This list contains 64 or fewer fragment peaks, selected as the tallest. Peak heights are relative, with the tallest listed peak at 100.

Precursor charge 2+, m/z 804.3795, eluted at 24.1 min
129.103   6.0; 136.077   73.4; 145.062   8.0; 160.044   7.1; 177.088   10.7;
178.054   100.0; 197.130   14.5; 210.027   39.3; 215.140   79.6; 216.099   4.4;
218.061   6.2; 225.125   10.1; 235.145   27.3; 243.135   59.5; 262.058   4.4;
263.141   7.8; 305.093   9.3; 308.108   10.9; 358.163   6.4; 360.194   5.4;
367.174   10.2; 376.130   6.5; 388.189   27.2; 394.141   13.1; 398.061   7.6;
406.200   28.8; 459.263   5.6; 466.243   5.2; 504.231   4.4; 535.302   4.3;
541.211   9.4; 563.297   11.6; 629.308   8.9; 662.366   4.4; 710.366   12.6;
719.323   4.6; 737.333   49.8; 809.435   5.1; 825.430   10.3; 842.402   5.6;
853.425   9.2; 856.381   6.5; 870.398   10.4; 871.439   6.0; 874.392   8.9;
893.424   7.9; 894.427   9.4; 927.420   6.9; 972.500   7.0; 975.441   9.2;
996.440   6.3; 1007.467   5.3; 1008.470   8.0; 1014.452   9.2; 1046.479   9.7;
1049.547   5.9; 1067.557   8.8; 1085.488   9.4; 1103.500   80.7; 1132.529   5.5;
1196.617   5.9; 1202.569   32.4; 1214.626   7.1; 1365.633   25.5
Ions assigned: y(2) +SA = 177.088; y(4) +C(cam)G = 394.141; y(5) +F = 541.211; y(7) +PV = 737.333; y(8) +H = 874.392; y(9) +T = 975.441; y(10) +A = 1046.479; y(11) +G = 1103.500; y(12) +V = 1202.569; y(13) +Y = 1365.633; b(2) +EI = 243.135; b(3) +Y = 406.200; b(8) = 871.439; b(10) +PV = 1067.557; b(11) +F = 1214.626; y(3)-H2O = 216.099; y(4)-H2O = 376.130; y(7)-H2O = 719.323; y(8)-H2O = 856.381; y(11)-H2O = 1085.488; b(2)-H2O = 225.125; b(3)-H2O = 388.189; b(8)-H2O = 853.425; b(10)-H2O = 1049.547; b(11)-H2O = 1196.617; a(2) = 215.140; internal GS = 145.062; internal PV = 197.130; internal C(cam)G = 218.061; internal YV-CO = 235.145; internal YV = 263.141; internal C(cam)GS = 305.093; internal FC(cam) = 308.108; internal GATH = 367.174; internal PVFC(cam) = 504.231; immonium Y = 136.077
Sequence: EIYVGATHPVFC(cam)GSA
Conf.: 99%
Chemical formula: C72H106N18O22S
Precursor mass error: -0.3 ppm
Cleavages seen: 10 of 14
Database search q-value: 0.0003
Source protein: Ribose-phosphate pyrophosphokinase (PrsA, Q1Q7H2)
Species: Kuenenia stuttgartiensis

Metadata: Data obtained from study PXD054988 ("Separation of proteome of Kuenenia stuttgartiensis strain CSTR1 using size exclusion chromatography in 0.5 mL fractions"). The biological source of the sample is Candidatus Kuenenia stuttgartensis. The sample: run type: fraction series; strain: CSTR1; material: cell extract; extract: size exclusion fraction F17 (0.5 mL); fraction: F17. The protease used was trypsin. Acquisition details: instrument Orbitrap Fusion, fragmentation HCD.